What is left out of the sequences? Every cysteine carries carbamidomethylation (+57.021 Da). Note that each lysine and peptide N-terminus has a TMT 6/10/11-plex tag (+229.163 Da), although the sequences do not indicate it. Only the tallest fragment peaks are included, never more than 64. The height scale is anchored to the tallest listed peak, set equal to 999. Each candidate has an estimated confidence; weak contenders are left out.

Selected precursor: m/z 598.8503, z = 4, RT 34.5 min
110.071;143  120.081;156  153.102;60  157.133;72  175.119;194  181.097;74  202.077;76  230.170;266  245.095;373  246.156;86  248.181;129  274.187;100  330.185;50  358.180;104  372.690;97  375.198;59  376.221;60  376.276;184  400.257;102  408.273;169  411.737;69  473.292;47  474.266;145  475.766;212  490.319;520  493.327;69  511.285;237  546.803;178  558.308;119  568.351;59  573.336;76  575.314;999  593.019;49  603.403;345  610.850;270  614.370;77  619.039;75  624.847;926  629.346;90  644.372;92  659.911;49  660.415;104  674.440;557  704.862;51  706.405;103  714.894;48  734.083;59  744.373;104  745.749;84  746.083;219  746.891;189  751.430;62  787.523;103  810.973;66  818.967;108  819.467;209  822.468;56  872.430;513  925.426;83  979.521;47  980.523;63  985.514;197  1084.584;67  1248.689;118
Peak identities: 110.071 = immonium H, 230.170 = tag ion, 245.095 = internal PM[+15.9949], 358.180 = internal PM[+15.9949]I, 376.221 = b5^2, 376.276 = y1, 411.737 = b6^2, 473.292 = y2-17, 475.766 = b7^2, 490.319 = y2, 511.285 = b8^2, 546.803 = b9^2, 575.314 = b10^2, 603.403 = y3, 614.370 = b4, 624.847 = b11^2, 674.440 = y4, 746.891 = b13^2, 751.430 = b5, 787.523 = y5, 822.468 = b6, 1248.689 = b11
Candidate: EAIAHAQAAGVPM[+15.9949]IIAINK
ID confidence: 99%
Theoretical neutral mass: 2391.3714 Da
Bonds covered: 14 of 18
Source protein: Translation initiation factor IF-2 (infB, A0A411DR33)
Position in protein: 578-596

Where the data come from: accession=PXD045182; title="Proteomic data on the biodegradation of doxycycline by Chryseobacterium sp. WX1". The biological source of the sample is Chryseobacterium sp. P567. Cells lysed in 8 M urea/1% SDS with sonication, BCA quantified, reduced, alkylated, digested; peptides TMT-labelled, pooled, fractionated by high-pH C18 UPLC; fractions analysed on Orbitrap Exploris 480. Proteins were subjected to digestion with trypsin. Instrument: Orbitrap Exploris 480, HCD.